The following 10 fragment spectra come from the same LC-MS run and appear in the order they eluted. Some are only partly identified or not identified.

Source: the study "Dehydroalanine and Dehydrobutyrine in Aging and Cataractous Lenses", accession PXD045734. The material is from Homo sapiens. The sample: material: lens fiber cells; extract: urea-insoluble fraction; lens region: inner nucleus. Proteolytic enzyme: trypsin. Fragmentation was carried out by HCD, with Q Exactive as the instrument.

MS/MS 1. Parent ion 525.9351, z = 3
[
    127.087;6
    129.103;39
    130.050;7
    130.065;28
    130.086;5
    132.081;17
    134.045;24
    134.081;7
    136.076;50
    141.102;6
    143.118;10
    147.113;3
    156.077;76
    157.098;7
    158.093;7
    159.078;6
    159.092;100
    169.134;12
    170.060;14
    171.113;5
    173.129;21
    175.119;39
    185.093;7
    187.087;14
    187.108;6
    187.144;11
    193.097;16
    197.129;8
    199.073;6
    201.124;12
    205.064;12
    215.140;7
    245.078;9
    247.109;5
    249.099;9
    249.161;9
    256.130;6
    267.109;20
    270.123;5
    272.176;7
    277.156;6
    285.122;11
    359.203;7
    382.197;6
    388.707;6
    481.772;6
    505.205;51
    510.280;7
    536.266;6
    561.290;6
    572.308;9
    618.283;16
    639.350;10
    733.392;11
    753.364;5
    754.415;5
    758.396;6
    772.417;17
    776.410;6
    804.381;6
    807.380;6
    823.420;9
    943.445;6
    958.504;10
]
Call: SLKVESGAWIGYEH
Estimated confidence: 0.90
Next best: none found
Mods: none
Monoisotopic mass: 1574.7729 Da
Taxon: Homo sapiens
Cleavage: one end was not made by the enzyme
Marked peaks:
[
    127.087;6 n/a
    129.103;39 n/a
    130.050;7 n/a
    130.065;28 n/a
    130.086;5 n/a
    132.081;17 n/a
    134.045;24 n/a
    134.081;7 n/a
    136.076;50 imm Y
    141.102;6 n/a
    143.118;10 internal IG-CO
    147.113;3 n/a
    156.077;76 y1
    157.098;7 n/a
    158.093;7 n/a
    159.078;6 n/a
    159.092;100 imm W
    169.134;12 n/a
    170.060;14 n/a
    171.113;5 internal IG
    173.129;21 a2
    175.119;39 n/a
    185.093;7 n/a
    187.087;14 n/a
    187.108;6 n/a
    187.144;11 n/a
    193.097;16 n/a
    197.129;8 n/a
    199.073;6 n/a
    201.124;12 b2
    205.064;12 n/a
    215.140;7 n/a
    245.078;9 n/a
    247.109;5 n/a
    249.099;9 n/a
    249.161;9 n/a
    256.130;6 n/a
    267.109;20 y2-H2O
    270.123;5 n/a
    272.176;7 n/a
    277.156;6 n/a
    285.122;11 y2
    359.203;7 n/a
    382.197;6 n/a
    388.707;6 n/a
    481.772;6 n/a
    505.205;51 y4
    510.280;7 n/a
    536.266;6 n/a
    561.290;6 n/a
    572.308;9 n/a
    618.283;16 y5
    639.350;10 n/a
    733.392;11 n/a
    753.364;5 n/a
    754.415;5 b8-H2O
    758.396;6 n/a
    772.417;17 b8
    776.410;6 n/a
    804.381;6 y6
    807.380;6 n/a
    823.420;9 n/a
    943.445;6 n/a
    958.504;10 b9
]

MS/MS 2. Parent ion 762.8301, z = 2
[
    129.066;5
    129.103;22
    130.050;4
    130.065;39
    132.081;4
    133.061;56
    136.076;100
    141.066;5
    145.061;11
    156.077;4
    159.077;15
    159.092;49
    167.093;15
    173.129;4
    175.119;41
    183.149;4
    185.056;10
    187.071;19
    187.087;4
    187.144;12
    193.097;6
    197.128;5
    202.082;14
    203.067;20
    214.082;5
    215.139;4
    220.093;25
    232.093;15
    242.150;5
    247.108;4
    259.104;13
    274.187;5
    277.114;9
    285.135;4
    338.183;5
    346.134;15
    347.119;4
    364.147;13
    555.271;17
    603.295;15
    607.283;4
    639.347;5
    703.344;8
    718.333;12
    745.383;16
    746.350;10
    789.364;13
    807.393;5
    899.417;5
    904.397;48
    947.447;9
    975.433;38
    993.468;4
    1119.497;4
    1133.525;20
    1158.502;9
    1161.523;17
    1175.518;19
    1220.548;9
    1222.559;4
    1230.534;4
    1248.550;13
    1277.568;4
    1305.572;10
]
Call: GEYPRWDAWSGSN
Estimated confidence: 0.99
Next best: none found
Mods: none
Monoisotopic mass: 1523.6430 Da
Taxon: Homo sapiens
Cleavage: one end was not made by the enzyme
Marked peaks:
[
    129.066;5 n/a
    129.103;22 n/a
    130.050;4 n/a
    130.065;39 n/a
    132.081;4 n/a
    133.061;56 y1
    136.076;100 imm Y
    141.066;5 n/a
    145.061;11 internal SG
    156.077;4 n/a
    159.077;15 a2
    159.092;49 imm W
    167.093;15 n/a
    173.129;4 n/a
    175.119;41 n/a
    183.149;4 n/a
    185.056;10 n/a
    187.071;19 b2
    187.087;4 n/a
    187.144;12 n/a
    193.097;6 n/a
    197.128;5 n/a
    202.082;14 y2-H2O
    203.067;20 y2-NH3
    214.082;5 internal SGS-H2O
    215.139;4 n/a
    220.093;25 y2
    232.093;15 internal SGS
    242.150;5 n/a
    247.108;4 n/a
    259.104;13 y3-H2O
    274.187;5 n/a
    277.114;9 y3
    285.135;4 n/a
    338.183;5 n/a
    346.134;15 y4-H2O
    347.119;4 y4-NH3
    364.147;13 y4
    555.271;17 internal PRWD
    603.295;15 b5
    607.283;4 n/a
    639.347;5 n/a
    703.344;8 n/a
    718.333;12 n/a
    745.383;16 n/a
    746.350;10 n/a
    789.364;13 b6
    807.393;5 n/a
    899.417;5 n/a
    904.397;48 b7
    947.447;9 n/a
    975.433;38 b8
    993.468;4 n/a
    1119.497;4 n/a
    1133.525;20 a9
    1158.502;9 y10-NH3
    1161.523;17 b9
    1175.518;19 y10
    1220.548;9 a10
    1222.559;4 n/a
    1230.534;4 b10-H2O
    1248.550;13 b10
    1277.568;4 a11
    1305.572;10 b11
]

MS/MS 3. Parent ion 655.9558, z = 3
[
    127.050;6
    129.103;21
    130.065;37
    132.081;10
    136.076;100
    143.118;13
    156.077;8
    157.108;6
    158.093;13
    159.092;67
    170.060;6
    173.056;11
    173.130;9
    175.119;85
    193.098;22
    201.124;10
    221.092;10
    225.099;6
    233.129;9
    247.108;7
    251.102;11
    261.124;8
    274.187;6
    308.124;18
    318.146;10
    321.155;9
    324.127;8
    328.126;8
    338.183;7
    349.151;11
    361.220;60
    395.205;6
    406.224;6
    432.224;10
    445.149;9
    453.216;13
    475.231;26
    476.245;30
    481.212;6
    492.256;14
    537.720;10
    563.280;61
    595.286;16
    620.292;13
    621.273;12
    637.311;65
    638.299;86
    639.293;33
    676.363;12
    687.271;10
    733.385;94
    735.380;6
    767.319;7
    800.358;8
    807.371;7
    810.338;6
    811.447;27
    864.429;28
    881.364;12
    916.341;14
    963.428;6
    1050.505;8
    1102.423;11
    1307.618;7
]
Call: GDYADHQQ[+0.9840]WMGLSDSVR
Estimated confidence: 0.50
Next best: GDYADHQ[+0.9840]QWMGLSDSVR 0.45
Taxon: Homo sapiens
Marked peaks (best match):
[
    127.050;6 n/a
    129.103;21 n/a
    130.065;37 n/a
    132.081;10 n/a
    136.076;100 imm Y
    143.118;13 n/a
    156.077;8 n/a
    157.108;6 y1-H2O
    158.093;13 y1-NH3
    159.092;67 imm W
    170.060;6 n/a
    173.056;11 b2
    173.130;9 internal LS-CO
    175.119;85 y1
    193.098;22 n/a
    201.124;10 internal LS
    221.092;10 n/a
    225.099;6 n/a
    233.129;9 n/a
    247.108;7 n/a
    251.102;11 n/a
    261.124;8 n/a
    274.187;6 y2
    308.124;18 a3
    318.146;10 n/a
    321.155;9 n/a
    324.127;8 n/a
    328.126;8 n/a
    338.183;7 n/a
    349.151;11 n/a
    361.220;60 y3
    395.205;6 n/a
    406.224;6 n/a
    432.224;10 n/a
    445.149;9 n/a
    453.216;13 n/a
    475.231;26 n/a
    476.245;30 y4
    481.212;6 n/a
    492.256;14 n/a
    537.720;10 n/a
    563.280;61 y5
    595.286;16 n/a
    620.292;13 n/a
    621.273;12 n/a
    637.311;65 n/a
    638.299;86 n/a
    639.293;33 n/a
    676.363;12 y6
    687.271;10 n/a
    733.385;94 y7
    735.380;6 n/a
    767.319;7 n/a
    800.358;8 n/a
    807.371;7 n/a
    810.338;6 n/a
    811.447;27 n/a
    864.429;28 y8
    881.364;12 n/a
    916.341;14 b8
    963.428;6 n/a
    1050.505;8 y9
    1102.423;11 b9
    1307.618;7 y11
]

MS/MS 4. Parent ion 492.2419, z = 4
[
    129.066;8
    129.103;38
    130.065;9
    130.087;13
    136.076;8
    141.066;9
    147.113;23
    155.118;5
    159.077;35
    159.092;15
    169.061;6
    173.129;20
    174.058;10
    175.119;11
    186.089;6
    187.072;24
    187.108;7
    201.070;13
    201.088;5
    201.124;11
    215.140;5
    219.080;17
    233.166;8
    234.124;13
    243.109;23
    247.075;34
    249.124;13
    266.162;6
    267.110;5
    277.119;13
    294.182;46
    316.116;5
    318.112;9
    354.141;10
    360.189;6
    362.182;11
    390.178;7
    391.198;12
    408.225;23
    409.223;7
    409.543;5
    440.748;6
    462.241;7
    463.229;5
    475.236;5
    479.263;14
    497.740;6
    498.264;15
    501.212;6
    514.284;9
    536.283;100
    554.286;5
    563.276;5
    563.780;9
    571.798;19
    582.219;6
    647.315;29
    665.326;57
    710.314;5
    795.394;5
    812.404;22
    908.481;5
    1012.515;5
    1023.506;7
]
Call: MDAQ[+0.9840]EHKISLFEGANFK
Estimated confidence: 0.60
Next best: MDAQEHKISLFEGANFK at M+1 0.30
Taxon: Homo sapiens
Marked peaks (best match):
[
    129.066;8 internal GA
    129.103;38 y1-H2O
    130.065;9 n/a
    130.087;13 y1-NH3
    136.076;8 n/a
    141.066;9 n/a
    147.113;23 y1
    155.118;5 n/a
    159.077;35 internal DA-CO
    159.092;15 n/a
    169.061;6 n/a
    173.129;20 internal IS-CO
    174.058;10 n/a
    175.119;11 n/a
    186.089;6 internal AN
    187.072;24 internal DA
    187.108;7 n/a
    201.070;13 n/a
    201.088;5 internal AQ[+0.9840]
    201.124;11 internal IS
    215.140;5 n/a
    219.080;17 a2
    233.166;8 n/a
    234.124;13 n/a
    243.109;23 internal GAN
    247.075;34 b2
    249.124;13 internal FE-CO
    266.162;6 internal HK
    267.110;5 internal EH
    277.119;13 internal FE
    294.182;46 y2
    316.116;5 internal DAQ[+0.9840]
    318.112;9 b3
    354.141;10 n/a
    360.189;6 n/a
    362.182;11 n/a
    390.178;7 internal GANF
    391.198;12 y3-NH3
    408.225;23 y3
    409.223;7 n/a
    409.543;5 n/a
    440.748;6 n/a
    462.241;7 n/a
    463.229;5 n/a
    475.236;5 n/a
    479.263;14 y4
    497.740;6 n/a
    498.264;15 n/a
    501.212;6 n/a
    514.284;9 n/a
    536.283;100 y5
    554.286;5 n/a
    563.276;5 n/a
    563.780;9 n/a
    571.798;19 n/a
    582.219;6 n/a
    647.315;29 y6-H2O
    665.326;57 y6
    710.314;5 n/a
    795.394;5 n/a
    812.404;22 n/a
    908.481;5 n/a
    1012.515;5 y9
    1023.506;7 n/a
]

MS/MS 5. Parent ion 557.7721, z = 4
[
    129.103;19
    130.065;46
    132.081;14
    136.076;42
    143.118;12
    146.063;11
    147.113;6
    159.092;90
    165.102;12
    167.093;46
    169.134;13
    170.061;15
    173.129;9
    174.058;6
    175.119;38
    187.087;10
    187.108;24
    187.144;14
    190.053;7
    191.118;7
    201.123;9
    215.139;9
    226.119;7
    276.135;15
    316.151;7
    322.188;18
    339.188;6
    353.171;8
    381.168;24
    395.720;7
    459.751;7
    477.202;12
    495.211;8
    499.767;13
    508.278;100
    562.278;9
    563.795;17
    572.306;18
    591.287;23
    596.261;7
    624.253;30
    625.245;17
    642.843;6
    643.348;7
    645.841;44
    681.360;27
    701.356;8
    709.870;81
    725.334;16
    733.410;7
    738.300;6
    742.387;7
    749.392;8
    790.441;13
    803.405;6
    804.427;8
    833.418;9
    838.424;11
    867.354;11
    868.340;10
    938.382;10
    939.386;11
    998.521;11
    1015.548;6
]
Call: [+57.0215]-HWNEWGAFQPQMQSLRR
Estimated confidence: 0.45
Next best: H[+57.0215]WNEWGAFQPQMQSLRR 0.30
Marked peaks (best match):
[
    129.103;19 n/a
    130.065;46 n/a
    132.081;14 n/a
    136.076;42 n/a
    143.118;12 n/a
    146.063;11 n/a
    147.113;6 n/a
    159.092;90 imm W
    165.102;12 n/a
    167.093;46 a1
    169.134;13 n/a
    170.061;15 n/a
    173.129;9 internal SL-CO
    174.058;6 n/a
    175.119;38 y1
    187.087;10 n/a
    187.108;24 n/a
    187.144;14 n/a
    190.053;7 n/a
    191.118;7 n/a
    201.123;9 internal SL
    215.139;9 n/a
    226.119;7 internal QP
    276.135;15 internal FQ
    316.151;7 n/a
    322.188;18 n/a
    339.188;6 y8(3+)
    353.171;8 a2
    381.168;24 b2
    395.720;7 y6(2+)
    459.751;7 y7(2+)
    477.202;12 b3-H2O
    495.211;8 b3
    499.767;13 y8-NH3(2+)
    508.278;100 y8(2+)
    562.278;9 n/a
    563.795;17 y9-NH3(2+)
    572.306;18 y9(2+)
    591.287;23 n/a
    596.261;7 a4
    624.253;30 b4
    625.245;17 n/a
    642.843;6 n/a
    643.348;7 n/a
    645.841;44 y10(2+)
    681.360;27 y11(2+)
    701.356;8 y12-NH3(2+)
    709.870;81 y12(2+)
    725.334;16 n/a
    733.410;7 n/a
    738.300;6 n/a
    742.387;7 n/a
    749.392;8 n/a
    790.441;13 y6
    803.405;6 n/a
    804.427;8 n/a
    833.418;9 n/a
    838.424;11 n/a
    867.354;11 b6
    868.340;10 n/a
    938.382;10 n/a
    939.386;11 n/a
    998.521;11 y8-NH3
    1015.548;6 y8
]

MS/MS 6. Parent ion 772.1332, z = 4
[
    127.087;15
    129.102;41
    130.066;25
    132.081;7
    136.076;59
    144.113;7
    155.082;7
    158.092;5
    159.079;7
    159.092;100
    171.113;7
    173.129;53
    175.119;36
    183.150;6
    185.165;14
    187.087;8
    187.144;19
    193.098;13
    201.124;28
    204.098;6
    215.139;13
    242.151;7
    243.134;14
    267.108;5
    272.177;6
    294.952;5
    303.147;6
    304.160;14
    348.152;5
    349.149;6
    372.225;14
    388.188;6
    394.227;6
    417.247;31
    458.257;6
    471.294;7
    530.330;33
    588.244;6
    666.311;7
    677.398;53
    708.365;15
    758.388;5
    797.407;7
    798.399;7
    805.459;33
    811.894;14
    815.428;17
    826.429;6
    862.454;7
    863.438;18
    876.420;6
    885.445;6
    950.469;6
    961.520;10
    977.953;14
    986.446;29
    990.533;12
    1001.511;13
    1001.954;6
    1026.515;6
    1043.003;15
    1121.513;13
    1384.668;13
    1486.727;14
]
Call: SLK[+43.0058]VESGAWIGYEHTSFC[+57.0215]GQQFILER
Estimated confidence: 0.85
Next best: none found
Mods: carbamylation on K3 and carbamidomethylation on C18
Monoisotopic mass: 3084.4764 Da
Taxon: Homo sapiens
Marked peaks:
[
    127.087;15 n/a
    129.102;41 n/a
    130.066;25 n/a
    132.081;7 n/a
    136.076;59 imm Y
    144.113;7 n/a
    155.082;7 n/a
    158.092;5 y1-NH3
    159.079;7 n/a
    159.092;100 imm W
    171.113;7 internal IG
    173.129;53 a2
    175.119;36 y1
    183.150;6 n/a
    185.165;14 n/a
    187.087;8 n/a
    187.144;19 n/a
    193.098;13 n/a
    201.124;28 b2
    204.098;6 n/a
    215.139;13 internal LE-CO
    242.151;7 n/a
    243.134;14 internal LE
    267.108;5 internal EH
    272.177;6 n/a
    294.952;5 n/a
    303.147;6 n/a
    304.160;14 y2
    348.152;5 n/a
    349.149;6 n/a
    372.225;14 b3
    388.188;6 n/a
    394.227;6 y6-H2O(2+)
    417.247;31 y3
    458.257;6 y7-H2O(2+)
    471.294;7 b4
    530.330;33 y4
    588.244;6 n/a
    666.311;7 n/a
    677.398;53 y5
    708.365;15 n/a
    758.388;5 n/a
    797.407;7 b8-H2O
    798.399;7 b8-NH3
    805.459;33 y6
    811.894;14 y13(2+)
    815.428;17 b8
    826.429;6 n/a
    862.454;7 n/a
    863.438;18 n/a
    876.420;6 y14(2+)
    885.445;6 n/a
    950.469;6 n/a
    961.520;10 n/a
    977.953;14 y16-NH3(2+)
    986.446;29 y16(2+)
    990.533;12 y8
    1001.511;13 b9
    1001.954;6 n/a
    1026.515;6 n/a
    1043.003;15 y17(2+)
    1121.513;13 n/a
    1384.668;13 y11
    1486.727;14 n/a
]

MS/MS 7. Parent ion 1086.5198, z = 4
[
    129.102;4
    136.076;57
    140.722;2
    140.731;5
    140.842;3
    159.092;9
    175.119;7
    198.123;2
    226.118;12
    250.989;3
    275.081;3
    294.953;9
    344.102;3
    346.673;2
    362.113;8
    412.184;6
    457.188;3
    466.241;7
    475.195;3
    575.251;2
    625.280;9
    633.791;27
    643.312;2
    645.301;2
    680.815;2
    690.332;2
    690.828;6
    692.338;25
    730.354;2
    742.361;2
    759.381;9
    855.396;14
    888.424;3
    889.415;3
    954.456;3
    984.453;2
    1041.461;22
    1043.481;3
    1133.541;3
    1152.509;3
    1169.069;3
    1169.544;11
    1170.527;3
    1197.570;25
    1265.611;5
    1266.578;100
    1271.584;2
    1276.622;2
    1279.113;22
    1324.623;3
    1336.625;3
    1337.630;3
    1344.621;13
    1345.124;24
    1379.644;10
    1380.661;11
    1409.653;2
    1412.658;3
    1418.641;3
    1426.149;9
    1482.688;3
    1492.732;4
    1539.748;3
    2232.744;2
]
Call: C[+57.0215]NSIK[+57.0215]VEGGTWAVYERPNFAGYMYILPQGEYPEYQR
Estimated confidence: 0.70
Next best: none found
Marked peaks:
[
    129.102;4 n/a
    136.076;57 imm Y
    140.722;2 n/a
    140.731;5 n/a
    140.842;3 n/a
    159.092;9 imm W
    175.119;7 y1
    198.123;2 internal PQ-CO
    226.118;12 internal PQ
    250.989;3 n/a
    275.081;3 b2
    294.953;9 n/a
    344.102;3 b3-H2O
    346.673;2 y5(2+)
    362.113;8 b3
    412.184;6 internal PQGE
    457.188;3 b4-H2O
    466.241;7 y3
    475.195;3 b4
    575.251;2 n/a
    625.280;9 y10-NH3(2+)
    633.791;27 y10(2+)
    643.312;2 n/a
    645.301;2 b11(2+)
    680.815;2 b12(2+)
    690.332;2 y11(2+)
    690.828;6 n/a
    692.338;25 y5
    730.354;2 b13(2+)
    742.361;2 b6-NH3
    759.381;9 b6
    855.396;14 y6
    888.424;3 b7
    889.415;3 n/a
    954.456;3 b16(2+)
    984.453;2 y7
    1041.461;22 y8
    1043.481;3 n/a
    1133.541;3 b19(2+)
    1152.509;3 y9-NH3
    1169.069;3 b20(2+)
    1169.544;11 n/a
    1170.527;3 n/a
    1197.570;25 b21(2+)
    1265.611;5 n/a
    1266.578;100 y10
    1271.584;2 b11-H2O
    1276.622;2 n/a
    1279.113;22 b22(2+)
    1324.623;3 n/a
    1336.625;3 n/a
    1337.630;3 n/a
    1344.621;13 b23(2+)
    1345.124;24 b23(2+) 13C
    1379.644;10 y11
    1380.661;11 n/a
    1409.653;2 n/a
    1412.658;3 n/a
    1418.641;3 n/a
    1426.149;9 b24(2+)
    1482.688;3 b25(2+)
    1492.732;4 y12
    1539.748;3 n/a
    2232.744;2 n/a
]

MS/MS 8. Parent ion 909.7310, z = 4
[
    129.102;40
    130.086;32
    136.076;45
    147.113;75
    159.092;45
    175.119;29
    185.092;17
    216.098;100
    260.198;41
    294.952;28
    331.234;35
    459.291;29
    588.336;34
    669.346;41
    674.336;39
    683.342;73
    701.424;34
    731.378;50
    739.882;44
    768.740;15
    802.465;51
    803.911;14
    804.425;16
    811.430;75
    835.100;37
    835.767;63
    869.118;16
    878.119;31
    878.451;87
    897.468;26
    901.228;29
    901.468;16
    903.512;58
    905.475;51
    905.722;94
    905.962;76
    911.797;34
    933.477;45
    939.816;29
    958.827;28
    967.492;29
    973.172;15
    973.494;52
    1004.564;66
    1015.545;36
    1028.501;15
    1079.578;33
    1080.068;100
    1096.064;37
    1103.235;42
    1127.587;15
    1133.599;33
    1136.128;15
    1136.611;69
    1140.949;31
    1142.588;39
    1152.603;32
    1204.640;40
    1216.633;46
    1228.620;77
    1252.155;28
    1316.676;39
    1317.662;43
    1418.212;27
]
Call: SQLEEGREVLSHLQAQ[+0.9840]RVELQAQ[+0.9840]TTTLEQAIK
Estimated confidence: 0.90
Next best: none found
Mods: deamidation on Q16 and deamidation on Q23
Monoisotopic mass: 3634.8802 Da
Taxon: Homo sapiens
Marked peaks:
[
    129.102;40 y1-H2O
    130.086;32 y1-NH3
    136.076;45 n/a
    147.113;75 y1
    159.092;45 n/a
    175.119;29 n/a
    185.092;17 n/a
    216.098;100 b2
    260.198;41 y2
    294.952;28 n/a
    331.234;35 y3
    459.291;29 y4
    588.336;34 y5
    669.346;41 n/a
    674.336;39 b12-H2O(2+)
    683.342;73 b12(2+)
    701.424;34 y6
    731.378;50 b13-NH3(2+)
    739.882;44 b13(2+)
    768.740;15 b20(3+)
    802.465;51 y7
    803.911;14 b14(2+)
    804.425;16 n/a
    811.430;75 b21(3+)
    835.100;37 b22(3+)
    835.767;63 n/a
    869.118;16 n/a
    878.119;31 b23(3+)
    878.451;87 b23(3+) 13C
    897.468;26 n/a
    901.228;29 n/a
    901.468;16 n/a
    903.512;58 y8
    905.475;51 p-NH3(4+)
    905.722;94 p-NH3(4+) 13C
    905.962;76 n/a
    911.797;34 b24(3+)
    933.477;45 n/a
    939.816;29 n/a
    958.827;28 n/a
    967.492;29 n/a
    973.172;15 n/a
    973.494;52 b17-NH3(2+)
    1004.564;66 y9
    1015.545;36 y18(2+)
    1028.501;15 b9
    1079.578;33 y19(2+)
    1080.068;100 n/a
    1096.064;37 b19(2+)
    1103.235;42 y29(3+)
    1127.587;15 y20-NH3(2+)
    1133.599;33 y10
    1136.128;15 y20(2+)
    1136.611;69 n/a
    1140.949;31 y30(3+)
    1142.588;39 n/a
    1152.603;32 b20(2+)
    1204.640;40 y11
    1216.633;46 b21(2+)
    1228.620;77 b11
    1252.155;28 b22(2+)
    1316.676;39 b23(2+)
    1317.662;43 n/a
    1418.212;27 n/a
]

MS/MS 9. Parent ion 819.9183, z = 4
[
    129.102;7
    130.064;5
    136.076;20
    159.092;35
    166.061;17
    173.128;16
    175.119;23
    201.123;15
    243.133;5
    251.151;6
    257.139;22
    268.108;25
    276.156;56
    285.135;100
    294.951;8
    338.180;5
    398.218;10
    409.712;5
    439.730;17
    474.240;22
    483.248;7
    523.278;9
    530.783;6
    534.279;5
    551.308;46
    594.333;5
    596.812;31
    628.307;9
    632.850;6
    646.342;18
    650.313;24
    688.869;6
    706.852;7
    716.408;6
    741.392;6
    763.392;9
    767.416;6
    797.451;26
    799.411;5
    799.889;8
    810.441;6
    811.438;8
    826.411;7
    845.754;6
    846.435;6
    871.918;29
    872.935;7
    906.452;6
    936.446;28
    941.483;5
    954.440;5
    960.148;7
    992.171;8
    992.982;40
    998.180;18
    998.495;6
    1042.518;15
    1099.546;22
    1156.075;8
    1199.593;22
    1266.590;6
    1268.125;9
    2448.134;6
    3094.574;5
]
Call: FHLTEIHSLNVLEGSWILYEMPN[+0.9840]YRGR at M+1
Estimated confidence: 0.90
Next best: none found
Mods: deamidation on N23
Monoisotopic mass: 3274.6234 Da
Taxon: Homo sapiens
Marked peaks:
[
    129.102;7 n/a
    130.064;5 n/a
    136.076;20 imm Y
    159.092;35 imm W
    166.061;17 n/a
    173.128;16 internal SL-CO
    175.119;23 y1
    201.123;15 internal SL
    243.133;5 internal EI
    251.151;6 internal HL
    257.139;22 a2
    268.108;25 n/a
    276.156;56 y4(2+)
    285.135;100 b2
    294.951;8 n/a
    338.180;5 internal IHS
    398.218;10 b3
    409.712;5 n/a
    439.730;17 b7(2+)
    474.240;22 b8-H2O(2+)
    483.248;7 b8(2+)
    523.278;9 n/a
    530.783;6 b9-H2O(2+)
    534.279;5 y4-NH3
    551.308;46 y4
    594.333;5 n/a
    596.812;31 b10(2+)
    628.307;9 b5
    632.850;6 n/a
    646.342;18 b11(2+)
    650.313;24 y10(2+)
    688.869;6 n/a
    706.852;7 y11(2+)
    716.408;6 n/a
    741.392;6 b6
    763.392;9 y6
    767.416;6 b13(2+)
    797.451;26 n/a
    799.411;5 n/a
    799.889;8 y12(2+)
    810.441;6 n/a
    811.438;8 n/a
    826.411;7 n/a
    845.754;6 y21(3+)
    846.435;6 n/a
    871.918;29 y14(2+)
    872.935;7 n/a
    906.452;6 n/a
    936.446;28 y15(2+)
    941.483;5 n/a
    954.440;5 n/a
    960.148;7 y24(3+)
    992.171;8 n/a
    992.982;40 y16(2+)
    998.180;18 n/a
    998.495;6 n/a
    1042.518;15 y17(2+)
    1099.546;22 y18(2+)
    1156.075;8 y19(2+)
    1199.593;22 y20(2+)
    1266.590;6 n/a
    1268.125;9 y21(2+)
    2448.134;6 n/a
    3094.574;5 n/a
]

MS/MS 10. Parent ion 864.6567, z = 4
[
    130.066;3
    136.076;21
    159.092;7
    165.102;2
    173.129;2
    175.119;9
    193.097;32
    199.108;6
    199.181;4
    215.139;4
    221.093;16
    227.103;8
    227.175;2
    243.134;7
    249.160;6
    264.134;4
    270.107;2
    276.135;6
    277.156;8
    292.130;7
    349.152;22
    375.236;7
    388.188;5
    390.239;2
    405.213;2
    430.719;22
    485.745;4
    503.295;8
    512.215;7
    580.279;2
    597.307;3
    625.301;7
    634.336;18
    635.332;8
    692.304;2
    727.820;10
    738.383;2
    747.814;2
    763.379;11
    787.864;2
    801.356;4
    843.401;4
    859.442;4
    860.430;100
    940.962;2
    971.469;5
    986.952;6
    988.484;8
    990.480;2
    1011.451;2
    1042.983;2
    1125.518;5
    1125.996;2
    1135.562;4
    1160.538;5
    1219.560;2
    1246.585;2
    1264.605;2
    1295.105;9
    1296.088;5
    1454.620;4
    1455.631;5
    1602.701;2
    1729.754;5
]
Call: GYQYLLEPGDFRHWN[+0.9840]EWGAFQPQ[+0.9840]MQSLR
Estimated confidence: 0.75
Next best: none found
Marked peaks:
[
    130.066;3 n/a
    136.076;21 imm Y
    159.092;7 imm W
    165.102;2 n/a
    173.129;2 n/a
    175.119;9 y1
    193.097;32 a2
    199.108;6 internal EP-CO
    199.181;4 internal LL-CO
    215.139;4 internal LE-CO
    221.093;16 b2
    227.103;8 internal EP
    227.175;2 internal LL
    243.134;7 internal LE
    249.160;6 internal YL-CO
    264.134;4 internal YQ-CO
    270.107;2 internal PGD
    276.135;6 internal FQ
    277.156;8 internal YL
    292.130;7 internal YQ
    349.152;22 b3
    375.236;7 y3
    388.188;5 n/a
    390.239;2 internal YLL
    405.213;2 internal QYL
    430.719;22 y7(2+)
    485.745;4 y8-H2O(2+)
    503.295;8 y4
    512.215;7 b4
    580.279;2 n/a
    597.307;3 a5
    625.301;7 b5
    634.336;18 y5
    635.332;8 n/a
    692.304;2 n/a
    727.820;10 n/a
    738.383;2 b6
    747.814;2 n/a
    763.379;11 y6
    787.864;2 n/a
    801.356;4 n/a
    843.401;4 y7-NH3
    859.442;4 n/a
    860.430;100 y7
    940.962;2 n/a
    971.469;5 y8-NH3
    986.952;6 n/a
    988.484;8 y8
    990.480;2 n/a
    1011.451;2 n/a
    1042.983;2 n/a
    1125.518;5 b18(2+)
    1125.996;2 n/a
    1135.562;4 y9
    1160.538;5 y18(2+)
    1219.560;2 n/a
    1246.585;2 n/a
    1264.605;2 n/a
    1295.105;9 y21(2+)
    1296.088;5 n/a
    1454.620;4 n/a
    1455.631;5 n/a
    1602.701;2 n/a
    1729.754;5 n/a
]